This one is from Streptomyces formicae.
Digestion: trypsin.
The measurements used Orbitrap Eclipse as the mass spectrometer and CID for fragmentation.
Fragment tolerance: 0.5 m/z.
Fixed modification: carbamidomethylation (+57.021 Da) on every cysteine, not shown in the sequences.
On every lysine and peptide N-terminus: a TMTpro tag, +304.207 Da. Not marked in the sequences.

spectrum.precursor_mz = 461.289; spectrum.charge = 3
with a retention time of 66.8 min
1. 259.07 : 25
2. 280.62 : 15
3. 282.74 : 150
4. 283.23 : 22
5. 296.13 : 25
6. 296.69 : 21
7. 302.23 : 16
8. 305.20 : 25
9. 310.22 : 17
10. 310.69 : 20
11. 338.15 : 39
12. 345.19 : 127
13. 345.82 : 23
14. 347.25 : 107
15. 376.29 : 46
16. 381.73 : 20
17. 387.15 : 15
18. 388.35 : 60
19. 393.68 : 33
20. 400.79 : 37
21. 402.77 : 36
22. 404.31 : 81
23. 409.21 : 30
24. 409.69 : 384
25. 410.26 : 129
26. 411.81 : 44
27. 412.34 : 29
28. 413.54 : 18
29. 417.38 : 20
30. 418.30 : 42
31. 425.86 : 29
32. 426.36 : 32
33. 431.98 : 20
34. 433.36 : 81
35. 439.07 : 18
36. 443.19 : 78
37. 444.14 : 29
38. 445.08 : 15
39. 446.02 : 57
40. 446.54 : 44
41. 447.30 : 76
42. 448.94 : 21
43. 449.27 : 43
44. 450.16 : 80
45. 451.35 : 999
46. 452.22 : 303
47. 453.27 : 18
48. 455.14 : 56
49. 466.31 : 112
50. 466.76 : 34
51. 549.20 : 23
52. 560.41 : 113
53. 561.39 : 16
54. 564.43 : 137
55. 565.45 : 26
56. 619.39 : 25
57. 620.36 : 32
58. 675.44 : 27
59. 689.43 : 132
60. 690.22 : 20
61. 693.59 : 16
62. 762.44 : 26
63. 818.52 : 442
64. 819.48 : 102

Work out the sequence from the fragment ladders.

The precursor is at m/z 461.289, its charge is 3+, and its neutral mass is 1380.845 Da.

b series read N-terminus first; origin at a proton (1.007):
b1 376.29: +375.28 = A with the terminal +304.21
b2 447.30: +71.01 = A
b3 560.41: +113.11 = L/I
b4 689.43: +129.02 = E
b5 818.52: +129.09 = E
From the last b ion to the whole peptide (MH+ - H2O): 545.32 = a gap that may be K(+304.21) + L/I (this step gives no order)

Reading, N- to C-terminus: AALEE<gap 545.32> (unresolved stretches are given as masses). L stands for leucine or isoleucine, which have the same mass.

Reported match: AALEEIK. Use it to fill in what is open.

IK(+304.21) accounts for the 545.32 gap (calc. 545.386).
The whole peptide comes to 1380.847 Da, against 1380.845 measured.

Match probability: 99%
Assigned peaks: {"451.35": "y1", "564.43": "y2", "282.74": "y2++", "347.25": "y3++", "411.81": "y4++", "376.29": "b1", "447.30": "b2", "560.41": "b3", "689.43": "b4", "345.19": "b4++", "818.52": "b5", "409.69": "b5++", "466.31": "b6++", "433.36": "y1-H2O", "675.44": "y3-H2O", "452.22": "y1 isotope", "561.39": "b3 isotope", "565.45": "y2 isotope", "819.48": "b5 isotope"}